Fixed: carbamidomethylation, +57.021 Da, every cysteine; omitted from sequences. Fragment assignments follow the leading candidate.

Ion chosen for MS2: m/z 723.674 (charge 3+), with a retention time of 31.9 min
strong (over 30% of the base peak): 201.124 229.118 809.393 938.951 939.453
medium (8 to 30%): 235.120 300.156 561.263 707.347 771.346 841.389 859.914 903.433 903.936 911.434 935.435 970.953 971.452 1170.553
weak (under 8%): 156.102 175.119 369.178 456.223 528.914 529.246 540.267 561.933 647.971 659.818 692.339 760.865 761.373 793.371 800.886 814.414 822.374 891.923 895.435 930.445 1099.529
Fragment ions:
y1+ +R	175.12
y6+	771.35
y10++	659.82
y13++ +PHE	841.39
y14++ +T	891.92
y15++ +S	935.44
y16++ +A	970.95
b2+ +DI	229.12
b3+ +A	300.16
y6-CH4SO+	707.35
y7-CH4SO+	822.37
y13-CH4SO++	809.39
y14-CH4SO++	859.91
y15-CH4SO++	903.43
y16-CH4SO++	938.95
b4-H2O+	369.18
a2+	201.12
int PH	235.12
y15-CH4SO++ isotope	903.94
y16-CH4SO++ isotope	939.45
y16++ isotope	971.45
Suggested sequence: DIASTPHELYRN(+0.98)NYATM(+15.99)R
Conf.: 85%
Formula: C92H141N27O32S
Neutral mass: 2168.000 Da
Order taken from the database: D1-I2, P6-E8, L9-N12, N13-M17

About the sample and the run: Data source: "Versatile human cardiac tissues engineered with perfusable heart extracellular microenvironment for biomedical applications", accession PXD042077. Sample organism: Sus scrofa domesticus. Decellularized porcine heart extracellular matrix (HEM) hydrogel, used as a scaffold for engineered human cardiac tissues, was profiled by bottom-up proteomics. The design tests reproducibility across production batches from one donor (A#1–A#3) and across different donor hearts (A, B, C). Experimental condition: material: decellularized heart extracellular matrix hydrogel. Proteins were subjected to digestion with trypsin. MS/MS on Q Exactive HF, fragmentation by HCD.